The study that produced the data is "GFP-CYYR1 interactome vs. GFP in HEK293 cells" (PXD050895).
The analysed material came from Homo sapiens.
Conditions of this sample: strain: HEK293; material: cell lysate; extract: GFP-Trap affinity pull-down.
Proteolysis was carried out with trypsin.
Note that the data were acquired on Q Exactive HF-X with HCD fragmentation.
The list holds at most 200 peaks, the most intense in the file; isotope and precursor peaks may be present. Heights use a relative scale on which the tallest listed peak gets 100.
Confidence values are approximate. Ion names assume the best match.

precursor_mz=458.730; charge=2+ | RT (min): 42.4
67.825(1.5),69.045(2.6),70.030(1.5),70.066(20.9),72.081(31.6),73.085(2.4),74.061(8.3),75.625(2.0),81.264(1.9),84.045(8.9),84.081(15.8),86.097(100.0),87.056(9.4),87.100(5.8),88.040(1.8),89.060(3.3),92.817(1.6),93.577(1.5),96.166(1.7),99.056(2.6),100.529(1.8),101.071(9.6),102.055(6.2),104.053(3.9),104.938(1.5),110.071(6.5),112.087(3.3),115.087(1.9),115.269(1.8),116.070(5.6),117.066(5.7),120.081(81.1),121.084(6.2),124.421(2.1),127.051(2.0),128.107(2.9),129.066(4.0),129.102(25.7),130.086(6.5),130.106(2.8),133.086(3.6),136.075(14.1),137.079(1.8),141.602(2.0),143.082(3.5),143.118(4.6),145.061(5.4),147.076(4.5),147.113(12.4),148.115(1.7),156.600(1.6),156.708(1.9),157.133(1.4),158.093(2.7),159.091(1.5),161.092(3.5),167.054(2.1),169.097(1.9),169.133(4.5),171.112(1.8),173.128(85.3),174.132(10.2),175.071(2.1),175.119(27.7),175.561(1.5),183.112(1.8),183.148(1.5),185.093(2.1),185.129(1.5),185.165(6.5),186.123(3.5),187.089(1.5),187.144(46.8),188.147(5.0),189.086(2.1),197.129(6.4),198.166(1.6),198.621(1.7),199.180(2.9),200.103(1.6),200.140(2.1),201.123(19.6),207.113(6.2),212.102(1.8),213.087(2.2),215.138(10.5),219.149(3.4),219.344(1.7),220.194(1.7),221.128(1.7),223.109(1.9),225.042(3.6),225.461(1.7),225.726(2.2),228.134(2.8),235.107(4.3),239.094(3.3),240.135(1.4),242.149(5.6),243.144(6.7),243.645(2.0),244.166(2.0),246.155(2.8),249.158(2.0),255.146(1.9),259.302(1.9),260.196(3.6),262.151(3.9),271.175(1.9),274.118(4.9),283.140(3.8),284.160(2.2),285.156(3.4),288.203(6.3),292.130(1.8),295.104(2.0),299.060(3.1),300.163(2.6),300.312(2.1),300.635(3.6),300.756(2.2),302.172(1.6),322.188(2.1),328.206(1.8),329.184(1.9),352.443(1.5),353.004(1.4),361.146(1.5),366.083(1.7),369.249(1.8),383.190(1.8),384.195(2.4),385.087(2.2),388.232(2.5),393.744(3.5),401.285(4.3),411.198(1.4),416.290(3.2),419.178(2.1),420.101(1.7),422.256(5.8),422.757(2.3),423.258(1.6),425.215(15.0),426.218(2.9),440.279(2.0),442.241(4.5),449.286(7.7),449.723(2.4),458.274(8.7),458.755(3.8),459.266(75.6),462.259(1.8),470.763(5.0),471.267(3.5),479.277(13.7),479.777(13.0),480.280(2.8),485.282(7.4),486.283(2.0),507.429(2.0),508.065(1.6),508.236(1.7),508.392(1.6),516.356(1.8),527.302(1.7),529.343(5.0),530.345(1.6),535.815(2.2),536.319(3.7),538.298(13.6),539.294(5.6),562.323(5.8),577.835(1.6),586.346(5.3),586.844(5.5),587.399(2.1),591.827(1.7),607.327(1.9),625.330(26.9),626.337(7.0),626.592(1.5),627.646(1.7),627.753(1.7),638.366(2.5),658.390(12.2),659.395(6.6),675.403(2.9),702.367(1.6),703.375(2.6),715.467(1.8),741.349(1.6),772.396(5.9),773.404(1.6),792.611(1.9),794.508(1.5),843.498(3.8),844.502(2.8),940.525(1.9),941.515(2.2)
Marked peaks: {"175.119": "y1 +R", "262.151": "y2 +S", "425.215": "y3 +Y", "538.298": "y4 +L", "625.330": "y5 +S", "772.396": "y6 +F", "145.061": "b2 +GS", "292.130": "b3 +F", "158.093": "y1-NH3", "127.051": "b2-H2O", "274.118": "b3-H2O", "117.066": "a2", "449.723": "p-H2O^2", "86.097": "immonium L/I", "112.087": "immonium R-NH3", "120.081": "immonium F", "136.075": "immonium Y", "87.100": "immonium L/I 13C", "121.084": "immonium F 13C", "137.079": "immonium Y 13C", "426.218": "y3 13C", "626.337": "y5 13C", "773.404": "y6 13C"}
Best candidate: GSFSLYSR
Confidence: 99%
Molecular formula: C41H61N11O13
Explained intensity: 28%
Bonds covered: 6 of 7
Protein match: Transcription factor 12 (TCF12, Q99081)
Protein positions: 115-122
Protein's organism: Homo sapiens
Order not shown by the fragments: G1-S2
Probable second peptide in the scan: SLTINGKEQLLR [z=3] - b2 201.123, y2 288.203, b3 302.172, y3 401.285, y4 529.343, y5 658.390, y7 843.498